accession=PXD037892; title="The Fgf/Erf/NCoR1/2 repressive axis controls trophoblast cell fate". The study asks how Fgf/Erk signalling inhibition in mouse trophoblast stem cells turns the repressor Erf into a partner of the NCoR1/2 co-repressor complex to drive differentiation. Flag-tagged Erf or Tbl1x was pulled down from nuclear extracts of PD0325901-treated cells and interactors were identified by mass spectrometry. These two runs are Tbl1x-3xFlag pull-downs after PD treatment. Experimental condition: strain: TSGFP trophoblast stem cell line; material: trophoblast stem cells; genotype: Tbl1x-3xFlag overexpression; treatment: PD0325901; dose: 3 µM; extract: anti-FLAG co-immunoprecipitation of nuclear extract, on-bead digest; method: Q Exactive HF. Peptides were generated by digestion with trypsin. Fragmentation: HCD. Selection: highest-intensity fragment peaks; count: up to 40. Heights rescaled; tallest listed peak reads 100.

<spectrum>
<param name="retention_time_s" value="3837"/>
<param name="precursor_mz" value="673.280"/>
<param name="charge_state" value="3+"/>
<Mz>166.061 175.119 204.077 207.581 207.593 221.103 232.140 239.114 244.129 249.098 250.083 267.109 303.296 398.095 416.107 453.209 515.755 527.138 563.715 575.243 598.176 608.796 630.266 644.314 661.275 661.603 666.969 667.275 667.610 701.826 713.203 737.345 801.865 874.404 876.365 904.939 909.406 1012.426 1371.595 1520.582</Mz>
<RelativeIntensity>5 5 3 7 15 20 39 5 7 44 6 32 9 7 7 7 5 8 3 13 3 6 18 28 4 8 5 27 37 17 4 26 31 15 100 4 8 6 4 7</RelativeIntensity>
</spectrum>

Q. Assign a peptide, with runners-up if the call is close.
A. EHC(+45.99)EADAWRPAGGASSDGR, 99%

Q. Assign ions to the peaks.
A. 175.12 y1, 232.14 y2, 874.40 y10, 515.76 y11^2+, 608.80 y12^2+, 644.31 y13^2+, 701.83 y14^2+, 737.35 y15^2+, 801.87 y16^2+, 876.37 y17^2+, 630.27 y18^3+, 267.11 b2, 416.11 b3, 575.24 y6-17, 249.10 b2-18, 398.10 b3-18, 527.14 b4-18, 598.18 b5-18, 713.20 b6-18, 563.72 b9-18^2+, 239.11 a2, 667.28 p-18^3+, 667.61 p-17^3+